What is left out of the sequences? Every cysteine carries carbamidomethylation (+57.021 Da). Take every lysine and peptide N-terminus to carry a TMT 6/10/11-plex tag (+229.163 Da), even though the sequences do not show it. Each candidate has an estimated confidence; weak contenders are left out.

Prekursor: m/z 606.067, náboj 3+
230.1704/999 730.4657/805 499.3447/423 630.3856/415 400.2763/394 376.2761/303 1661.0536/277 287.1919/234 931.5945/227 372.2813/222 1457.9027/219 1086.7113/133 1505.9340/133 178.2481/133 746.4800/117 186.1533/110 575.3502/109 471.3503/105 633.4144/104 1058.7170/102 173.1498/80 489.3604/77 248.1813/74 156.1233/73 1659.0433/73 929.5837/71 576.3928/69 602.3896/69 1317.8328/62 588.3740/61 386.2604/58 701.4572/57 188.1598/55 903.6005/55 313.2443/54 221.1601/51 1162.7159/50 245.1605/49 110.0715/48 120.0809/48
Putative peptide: GLVMVKPGSIK
Assignment confidence: 0.90
Modifications: only the fixed ones; Calculated mass: 1815.1624 Da; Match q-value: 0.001; Species: Homo sapiens; Residues whose order the peaks leave open: V5-K6
Ion assignments: tag ion = 230.17, y5 = 730.47, b3 = 499.34, b4 = 630.39, b2 = 400.28, y1 = 376.28, b1 = 287.19, a2 = 372.28, b6 = 1086.71, a3 = 471.35, y4 = 633.41, a6 = 1058.72, y2 = 489.36, y3 = 576.39, a4 = 602.39, y8 = 1317.83, int MVK = 588.37

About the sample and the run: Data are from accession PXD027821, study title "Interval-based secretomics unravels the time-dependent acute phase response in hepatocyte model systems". Organism(s): Homo sapiens. Sample conditions: material: secretome (cell culture supernatant). Enzyme: trypsin. These spectra were measured on Q Exactive.